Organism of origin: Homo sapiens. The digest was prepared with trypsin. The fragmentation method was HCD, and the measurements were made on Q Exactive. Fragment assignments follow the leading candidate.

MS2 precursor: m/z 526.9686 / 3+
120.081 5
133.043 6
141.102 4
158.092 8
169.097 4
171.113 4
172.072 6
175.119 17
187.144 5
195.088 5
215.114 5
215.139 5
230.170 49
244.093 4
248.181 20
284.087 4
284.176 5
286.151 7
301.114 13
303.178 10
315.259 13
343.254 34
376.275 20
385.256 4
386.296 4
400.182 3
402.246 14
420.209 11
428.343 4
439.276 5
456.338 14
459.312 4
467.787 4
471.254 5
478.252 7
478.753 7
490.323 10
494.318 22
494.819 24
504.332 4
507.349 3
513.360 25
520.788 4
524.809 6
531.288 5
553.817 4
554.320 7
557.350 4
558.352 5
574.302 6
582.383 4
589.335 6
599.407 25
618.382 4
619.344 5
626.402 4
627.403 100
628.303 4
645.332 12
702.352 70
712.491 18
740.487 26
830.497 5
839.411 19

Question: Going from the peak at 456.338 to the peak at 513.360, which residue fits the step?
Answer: Between the peaks lies a gap of 57.022, matching glycine (G), for which the residue mass is 57.021.

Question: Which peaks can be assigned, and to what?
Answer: 158.092: y1-NH3 | 171.113: internal IG | 172.072: internal GN | 175.119: y1 | 195.088: internal HG | 215.114: y2-NH3 | 230.170: whole tag | 244.093: internal NE | 286.151: y3-NH3 | 301.114: internal GNE | 303.178: y3 | 315.259: a1 | 343.254: b1 | 400.182: internal GNEV | 402.246: y4 | 420.209: y8++ | 428.343: a2 | 439.276: b6++ | 456.338: b2 | 467.787: b7++ | 513.360: b3 | 524.809: b8++ | 531.288: y5 | 589.335: b9++ | 599.407: a4 | 627.403: b4 | 628.303: y6-NH3 | 645.332: y6 | 702.352: y7 | 712.491: a5 | 740.487: b5 | 839.411: y8

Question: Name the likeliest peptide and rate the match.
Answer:
  (tmt)-LIGNIHGNEVAGR, almost certain, 99%